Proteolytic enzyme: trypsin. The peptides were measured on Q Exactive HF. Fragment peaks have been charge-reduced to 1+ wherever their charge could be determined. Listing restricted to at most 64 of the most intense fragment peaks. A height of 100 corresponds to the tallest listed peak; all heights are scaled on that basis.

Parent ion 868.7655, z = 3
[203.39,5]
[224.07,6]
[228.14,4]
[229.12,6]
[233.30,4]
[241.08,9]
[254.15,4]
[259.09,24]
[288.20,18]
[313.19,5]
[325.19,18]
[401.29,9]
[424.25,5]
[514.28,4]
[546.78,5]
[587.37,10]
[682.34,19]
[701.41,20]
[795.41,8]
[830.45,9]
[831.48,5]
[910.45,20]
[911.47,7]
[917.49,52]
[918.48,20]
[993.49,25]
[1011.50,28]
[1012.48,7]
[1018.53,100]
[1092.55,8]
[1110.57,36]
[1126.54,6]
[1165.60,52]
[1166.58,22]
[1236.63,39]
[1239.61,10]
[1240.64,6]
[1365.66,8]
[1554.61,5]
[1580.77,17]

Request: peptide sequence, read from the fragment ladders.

Precursor at m/z 868.7655 and 3+, hence neutral mass 2603.275 Da.

Reading the y ions from the C-terminus, with water plus a proton (19.018) as the start:
y2 288.20: +269.18 = tentatively L/I + R, order unknown
y3 401.29: +113.09 = L/I
y4 587.37: +186.08 = W
y5 701.41: +114.04 = N
y6 830.45: +129.04 = E
y7 917.49: +87.04 = S
y8 1018.53: +101.04 = T
y9 1165.60: +147.07 = F
y10 1236.63: +71.03 = A
y11 1365.66: +129.03 = E
Intact peptide (MH+) less the final y ion: 1238.62 = an open gap

The b-ion series, read from the N-terminus, with a start of 1.007 (one proton):
b? 682.34: +681.33 = an open gap
b? 795.41: +113.07 = L/I
b? 910.45: +115.04 = D
b? 1011.50: +101.05 = T
b? 1110.57: +99.07 = V
b? 1239.61: +129.04 = E

That gives [681.33 Da]LDTVEEAFTSENWL[269.18 Da]; these steps do not settle the rest. L is written for L/I.

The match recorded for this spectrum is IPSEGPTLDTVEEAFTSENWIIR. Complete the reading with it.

Gap 681.33 -> IPSEGPT (681.333)
Gap 269.18 -> IR (269.185)
The whole peptide comes to 2603.276 Da, against 2603.275 measured.

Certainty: almost certain
Fragment assignments: internal LD at 229.12; internal EE-H2O at 241.08; internal EE at 259.09; y2 at 288.20; y3 at 401.29; y4 at 587.37; b7 at 682.34; y5 at 701.41; b8 at 795.41; y6 at 830.45; b9 at 910.45; y7 at 917.49; b10-H2O at 993.49; b10 at 1011.50; y8 at 1018.53; b11-H2O at 1092.55; b11 at 1110.57; y9 at 1165.60; y10 at 1236.63; b12 at 1239.61; y11 at 1365.66